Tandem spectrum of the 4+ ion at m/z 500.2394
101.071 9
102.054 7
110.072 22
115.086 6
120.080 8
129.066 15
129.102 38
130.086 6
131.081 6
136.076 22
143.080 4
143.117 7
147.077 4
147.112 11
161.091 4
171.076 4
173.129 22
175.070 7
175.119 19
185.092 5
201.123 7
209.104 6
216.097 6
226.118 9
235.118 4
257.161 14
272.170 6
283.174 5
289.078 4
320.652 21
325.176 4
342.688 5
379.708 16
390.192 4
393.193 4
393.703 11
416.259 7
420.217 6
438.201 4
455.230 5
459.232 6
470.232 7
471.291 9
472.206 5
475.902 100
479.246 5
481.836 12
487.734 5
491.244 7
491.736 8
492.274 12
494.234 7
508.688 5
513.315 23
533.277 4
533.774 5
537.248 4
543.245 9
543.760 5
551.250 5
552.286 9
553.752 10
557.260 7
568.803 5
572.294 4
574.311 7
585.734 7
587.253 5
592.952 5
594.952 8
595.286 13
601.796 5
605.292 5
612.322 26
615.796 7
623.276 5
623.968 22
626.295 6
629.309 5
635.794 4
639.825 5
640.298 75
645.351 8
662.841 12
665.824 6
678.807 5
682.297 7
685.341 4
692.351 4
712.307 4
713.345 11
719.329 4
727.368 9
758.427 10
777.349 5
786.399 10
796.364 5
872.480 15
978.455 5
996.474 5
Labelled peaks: a2 at 101.071; immonium E at 102.054; immonium H at 110.072; b2 at 129.066; y1 at 175.119; b3 at 216.097; y5²⁺ at 320.652; y3 at 472.206; y13³⁺ at 475.902; y4 at 543.245; int PRGPGS at 552.286; y15³⁺ at 557.260; y16³⁺ at 594.952; y16³⁺+i at 595.286; y5-NH3 at 623.276; y17³⁺ at 623.968; y5 at 640.298; y13²⁺ at 713.345; y6 at 777.349
Assignment: GASLEDPRGPGSPHPAC[Carbamidomethyl]HR [firm, 99%]
Modified residues: carbamidomethylation on C17
Calculated mass: 1996.9286 Da
Stretches of unproven order: G1-A2, E5-D6, P7-P13, C17-H18

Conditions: The sample: run type: standard. Fragmentation type: HCD. Material: synthetic peptides.